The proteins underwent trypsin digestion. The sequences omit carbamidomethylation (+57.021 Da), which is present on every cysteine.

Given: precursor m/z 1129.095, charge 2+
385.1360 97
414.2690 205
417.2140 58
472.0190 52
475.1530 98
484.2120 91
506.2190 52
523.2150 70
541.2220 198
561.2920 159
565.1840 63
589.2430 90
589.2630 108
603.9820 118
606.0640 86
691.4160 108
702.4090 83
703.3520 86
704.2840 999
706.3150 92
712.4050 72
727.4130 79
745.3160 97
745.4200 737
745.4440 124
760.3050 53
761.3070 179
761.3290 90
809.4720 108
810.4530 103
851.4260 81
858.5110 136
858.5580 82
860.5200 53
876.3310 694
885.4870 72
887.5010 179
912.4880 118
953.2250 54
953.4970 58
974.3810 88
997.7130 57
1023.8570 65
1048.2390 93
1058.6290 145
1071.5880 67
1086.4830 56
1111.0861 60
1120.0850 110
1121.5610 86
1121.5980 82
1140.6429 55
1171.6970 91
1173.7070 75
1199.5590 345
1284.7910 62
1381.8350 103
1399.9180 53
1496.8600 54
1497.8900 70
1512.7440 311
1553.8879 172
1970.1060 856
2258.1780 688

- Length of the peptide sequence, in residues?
  Number of residues: 22.

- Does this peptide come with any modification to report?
  Modifications to report: none.

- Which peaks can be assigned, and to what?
  m/z 414.2690: y4
m/z 745.4200: y7 +PSF
m/z 858.5110: y8 +L
m/z 1058.6290: y10 +SI
m/z 1171.6970: y11 +I
m/z 1284.7910: y12 +L
m/z 1381.8350: y13 +P
m/z 691.4160: y13²⁺
m/z 1496.8600: y14 +D
m/z 1553.8879: y15 +G
m/z 887.5010: y17²⁺ +GY
m/z 1970.1060: y19 +PV
m/z 1071.5880: y21²⁺ +GD
m/z 385.1360: b4
m/z 484.2120: b5 +V
m/z 541.2220: b6 +G
m/z 704.2840: b7 +Y
m/z 761.3070: b8 +G
m/z 876.3310: b9 +D
m/z 1086.4830: b11 +PL
m/z 1199.5590: b12 +I
m/z 1512.7440: b15 +SIL
m/z 727.4130: y7-H2O
m/z 523.2150: b6-H2O
m/z 1120.0850: precursor-H2O²⁺
m/z 417.2140: int. PVGY
m/z 589.2630: int. PVGYGD

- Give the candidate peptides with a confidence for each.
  {"DGDPVGYGDPLISILPSFPGIK": 0.99}

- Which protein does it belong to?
  Biotin carboxyl carrier protein of acetyl-CoA carboxylase 1, chloroplastic-like (LOC104235388, A0A1U7X5P9, Nicotiana sylvestris), residues 336 to 357 (shared; other genes: 1).

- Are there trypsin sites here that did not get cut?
  No, none.

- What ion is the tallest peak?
  At m/z 704.2840: b7, corresponding to the first 7 residues (DGDPVGY), charge 1+.

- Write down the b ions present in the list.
  b4, b5, b6, b7, b8, b9, b11, b12 and b15.